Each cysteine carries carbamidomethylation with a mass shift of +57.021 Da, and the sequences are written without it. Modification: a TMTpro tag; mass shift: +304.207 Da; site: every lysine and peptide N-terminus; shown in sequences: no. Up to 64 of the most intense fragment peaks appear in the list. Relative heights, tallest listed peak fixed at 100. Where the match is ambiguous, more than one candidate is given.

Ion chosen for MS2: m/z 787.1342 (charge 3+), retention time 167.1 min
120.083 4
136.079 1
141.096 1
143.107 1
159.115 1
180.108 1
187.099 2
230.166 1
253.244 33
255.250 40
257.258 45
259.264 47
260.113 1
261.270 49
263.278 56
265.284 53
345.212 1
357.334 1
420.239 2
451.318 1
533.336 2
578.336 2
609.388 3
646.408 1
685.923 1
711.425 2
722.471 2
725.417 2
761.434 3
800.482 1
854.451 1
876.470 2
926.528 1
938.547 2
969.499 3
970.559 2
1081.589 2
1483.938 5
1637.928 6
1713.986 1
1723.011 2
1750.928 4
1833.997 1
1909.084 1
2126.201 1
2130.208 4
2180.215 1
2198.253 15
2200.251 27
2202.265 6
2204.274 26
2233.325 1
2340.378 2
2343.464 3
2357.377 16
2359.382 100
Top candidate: DLLDDLKSELTGK
Certainty: 90%
Mods: only the fixed ones; Calculated monoisotopic mass: 2358.3828 Da; Error: -0.8 ppm; Intensity explained: 22%; Neutral mass: 2358.381 Da; Order not shown by the fragments: S8-E9
Ions assigned:
420.239 b1
451.318 y1
609.388 y3
646.408 b3
685.923 y7++
711.425 b7++
722.471 y4
761.434 b4
876.470 b5
926.528 b11++
938.547 y6
1483.938 y8
1637.928 b9
1713.986 y10
1909.084 b12
2359.382 prec

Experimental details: The sample was obtained from Cricetulus griseus. The study examines how S-sulfocysteine, a cysteine derivative used in feeds, is taken up and metabolized by antibody-producing CHO-K1 GS cells during a fed-batch process. Cells fed cysteine or S-sulfocysteine were sampled over culture days for metabolomics and TMT-based proteomics. These runs are high-pH fractions of one TMT-multiplexed day-10 proteome sample. Experimental condition: run type: fraction series; strain: CHO-K1 GS; material: cells; extract: tryptic peptides, high pH reversed-phase fraction; fraction: fraction 3. The protease here was trypsin. Instrument used: timsTOF Pro.